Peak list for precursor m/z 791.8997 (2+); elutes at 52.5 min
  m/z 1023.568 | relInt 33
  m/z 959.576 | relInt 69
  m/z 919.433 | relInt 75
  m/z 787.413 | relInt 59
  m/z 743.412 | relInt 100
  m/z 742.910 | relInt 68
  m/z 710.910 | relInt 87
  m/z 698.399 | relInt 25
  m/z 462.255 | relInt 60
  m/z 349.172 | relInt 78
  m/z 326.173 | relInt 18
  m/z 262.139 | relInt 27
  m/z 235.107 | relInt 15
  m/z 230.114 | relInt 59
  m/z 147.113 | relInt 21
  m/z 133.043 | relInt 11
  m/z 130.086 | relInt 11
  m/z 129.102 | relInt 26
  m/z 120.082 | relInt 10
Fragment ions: 129.102 -> y1-H2O; 130.086 -> y1-NH3; 147.113 -> y1; 262.139 -> y2; 326.173 -> int. PID; 349.172 -> y3; 462.255 -> y4; 698.399 -> b6-H3PO4; 742.910 -> prec-H3PO4(2+); 743.412 -> prec-H3PO4(2+) 13C; 787.413 -> y7; 1023.568 -> b9-H3PO4
Possible peptides:
  S(ph)RM(ox)ILVPIDISDK, strong
Precursor mass error: +0.7 ppm
Source protein: Universal stress protein F (uspF, A0A377WHB3)
Organism: Klebsiella pneumoniae
Stretches of unproven order: S1-V6, P7-D9

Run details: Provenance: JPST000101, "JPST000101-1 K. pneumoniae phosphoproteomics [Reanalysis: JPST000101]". Material from Klebsiella pneumoniae was analysed. Experimental condition: extract: phosphopeptide enrichment. Protease used: trypsin. Acquired on TripleTOF 5600.